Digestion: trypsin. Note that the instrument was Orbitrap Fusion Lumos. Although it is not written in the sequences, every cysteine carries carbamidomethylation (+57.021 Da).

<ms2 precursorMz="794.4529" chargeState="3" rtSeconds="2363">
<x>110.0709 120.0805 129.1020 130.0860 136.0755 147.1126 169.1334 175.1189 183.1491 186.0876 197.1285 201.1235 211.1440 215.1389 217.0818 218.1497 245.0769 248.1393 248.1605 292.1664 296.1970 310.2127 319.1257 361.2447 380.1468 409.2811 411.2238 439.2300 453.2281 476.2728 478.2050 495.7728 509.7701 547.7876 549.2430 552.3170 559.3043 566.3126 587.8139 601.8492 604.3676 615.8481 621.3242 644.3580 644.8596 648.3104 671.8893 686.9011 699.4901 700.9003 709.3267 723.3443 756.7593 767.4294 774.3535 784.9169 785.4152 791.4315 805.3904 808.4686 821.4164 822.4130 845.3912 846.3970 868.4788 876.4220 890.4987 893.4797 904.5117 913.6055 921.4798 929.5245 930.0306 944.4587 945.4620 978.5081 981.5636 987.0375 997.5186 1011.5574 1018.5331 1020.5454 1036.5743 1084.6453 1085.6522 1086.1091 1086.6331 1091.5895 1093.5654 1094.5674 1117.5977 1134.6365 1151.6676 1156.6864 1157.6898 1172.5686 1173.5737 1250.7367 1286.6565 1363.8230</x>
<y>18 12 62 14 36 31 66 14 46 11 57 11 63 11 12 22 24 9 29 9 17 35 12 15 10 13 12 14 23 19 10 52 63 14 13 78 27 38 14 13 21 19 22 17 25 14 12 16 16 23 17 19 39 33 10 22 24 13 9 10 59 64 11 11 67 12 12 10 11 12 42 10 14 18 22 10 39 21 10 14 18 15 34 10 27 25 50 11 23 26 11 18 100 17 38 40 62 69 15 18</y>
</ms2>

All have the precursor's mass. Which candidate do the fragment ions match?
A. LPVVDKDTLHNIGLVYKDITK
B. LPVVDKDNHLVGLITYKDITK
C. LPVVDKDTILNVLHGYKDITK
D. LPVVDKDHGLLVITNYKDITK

Best fit: B

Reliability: 99%
Marked peaks: 110.07 is imm. H | 129.10 is y1-H2O | 130.09 is y1-NH3 | 136.08 is imm. Y | 147.11 is y1 | 183.15 is a2 | 211.14 is b2 | 248.16 is y2 | 296.20 is int. PVV | 310.21 is b3 | 361.24 is y3 | 409.28 is b4 | 411.22 is int. PVVD | 476.27 is y4 | 509.77 is b9++ | 566.31 is b10++ | 604.37 is y5 | 615.85 is b11++ | 644.36 is b12++ | 644.86 is b12++ M+1 | 700.90 is b13++ | 756.76 is y20+++ | 767.43 is b7 | 868.48 is y7 | 929.52 is y16++ | 930.03 is y16++ M+1 | 981.56 is y8 | 987.04 is y17++ | 1018.53 is b9 | 1036.57 is y18++ | 1086.11 is y19++ | 1134.64 is y20++ | 1151.67 is y10 | 1250.74 is y11 | 1363.82 is y12
Further peaks fit a co-eluting peptide: GNSFRPDAVIDLPGGEHAVIDAK/3 at m/z 793.41, with 218.15 is y2 | 774.35 is b7 | 845.39 is b8 | 944.46 is b9 | 1093.57 is y11 | 1172.57 is b11